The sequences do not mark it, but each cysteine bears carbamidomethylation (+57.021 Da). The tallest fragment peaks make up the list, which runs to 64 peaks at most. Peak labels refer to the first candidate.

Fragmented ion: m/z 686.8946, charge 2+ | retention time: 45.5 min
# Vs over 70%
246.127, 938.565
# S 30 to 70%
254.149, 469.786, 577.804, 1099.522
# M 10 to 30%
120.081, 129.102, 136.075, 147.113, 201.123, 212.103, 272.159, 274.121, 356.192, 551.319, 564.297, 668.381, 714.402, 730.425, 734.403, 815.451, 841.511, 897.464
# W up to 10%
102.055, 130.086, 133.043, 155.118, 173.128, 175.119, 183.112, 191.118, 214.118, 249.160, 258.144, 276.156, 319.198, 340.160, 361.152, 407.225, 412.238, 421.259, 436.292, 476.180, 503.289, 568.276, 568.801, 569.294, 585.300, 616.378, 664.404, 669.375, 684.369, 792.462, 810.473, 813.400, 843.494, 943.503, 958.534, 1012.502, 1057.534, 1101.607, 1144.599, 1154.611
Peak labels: y1 +K = 147.113 | y7 = 841.511 | y7^2 = 421.259 | y8 +P = 938.565 | y8^2 = 469.786 | y9^2 +Y = 551.319 | b3 +GTL = 272.159 | y1-18 = 129.102 | y1-17 = 130.086 | y2-17 = 258.144 | b3-18 = 254.149 | int. PPLK = 436.292 | int. PPLKDI = 664.404 | Y immonium = 136.075
Leading candidate: GTLYPPLKDIQK
Match confidence: strong, 90%
PTMs: none
Calculated mass: 1371.7762 Da
Neutral mass: 1371.775 Da
Order taken from the database: G1-L3, P6-Q11
Likely interfering peptide: CLSDYGLSSATAK, charge 2, m/z 686.83; its peaks: b2 = 274.121 | y3 = 319.198 | b3 = 361.152 | b4 = 476.180 | y6 = 564.297 | y8 = 734.403 | y9 = 897.464 | y11 = 1099.522

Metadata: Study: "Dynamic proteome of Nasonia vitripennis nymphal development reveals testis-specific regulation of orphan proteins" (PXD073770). The sample analysed here came from Nasonia vitripennis. The digesting enzyme was trypsin. The instrument used was Q Exactive HF.